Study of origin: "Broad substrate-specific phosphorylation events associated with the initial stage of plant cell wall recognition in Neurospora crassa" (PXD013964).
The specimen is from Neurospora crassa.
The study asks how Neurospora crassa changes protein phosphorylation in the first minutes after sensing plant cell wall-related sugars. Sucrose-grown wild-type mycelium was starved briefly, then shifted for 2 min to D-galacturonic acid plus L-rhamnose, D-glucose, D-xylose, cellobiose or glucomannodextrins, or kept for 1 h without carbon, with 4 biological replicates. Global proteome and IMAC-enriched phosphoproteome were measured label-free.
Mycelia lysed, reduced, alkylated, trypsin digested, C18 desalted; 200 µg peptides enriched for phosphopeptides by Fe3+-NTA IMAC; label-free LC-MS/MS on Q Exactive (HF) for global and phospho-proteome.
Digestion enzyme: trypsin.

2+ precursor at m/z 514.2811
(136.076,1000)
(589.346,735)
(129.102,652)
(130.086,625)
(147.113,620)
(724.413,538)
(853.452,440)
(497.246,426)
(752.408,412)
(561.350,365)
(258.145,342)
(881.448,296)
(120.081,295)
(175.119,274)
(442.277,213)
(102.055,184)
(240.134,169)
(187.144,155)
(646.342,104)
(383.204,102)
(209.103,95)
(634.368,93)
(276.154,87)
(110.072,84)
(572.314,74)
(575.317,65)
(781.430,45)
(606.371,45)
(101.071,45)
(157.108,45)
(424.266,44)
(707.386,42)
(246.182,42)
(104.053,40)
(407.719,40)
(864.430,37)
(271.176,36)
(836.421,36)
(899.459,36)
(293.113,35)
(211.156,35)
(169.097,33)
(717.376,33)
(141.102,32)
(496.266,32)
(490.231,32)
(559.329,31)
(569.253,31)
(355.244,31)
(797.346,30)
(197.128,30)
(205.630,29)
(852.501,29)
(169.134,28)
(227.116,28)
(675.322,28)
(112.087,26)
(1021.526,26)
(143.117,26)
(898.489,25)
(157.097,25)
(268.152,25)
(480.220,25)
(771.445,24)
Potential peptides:
#1 RVVSFYEK	0.99
Modifications: none | Elemental formula: C48H74N12O13 | Precursor error: -2.1 ppm | Share of listed intensity explained: 73% | Cleavages seen: 5 of 7 | Order not shown by the fragments: R1-V3
Explained peaks: 102.055 (E immonium) | 112.087 (R-NH3 immonium) | 120.081 (F immonium) | 129.102 (y1-H2O+) | 130.086 (y1-NH3+) | 136.076 (Y immonium) | 147.113 (y1+) | 258.145 (y2-H2O+) | 276.154 (y2+) | 293.113 (internal-YE) | 355.244 (b3+) | 424.266 (b4-H2O+) | 442.277 (b4+) | 561.350 (a5+) | 569.253 (y4-NH3+) | 572.314 (b5-NH3+) | 589.346 (b5+) | 724.413 (a6+) | 752.408 (b6+) | 853.452 (y7-H2O+) | 864.430 (b7-NH3+) | 881.448 (b7+)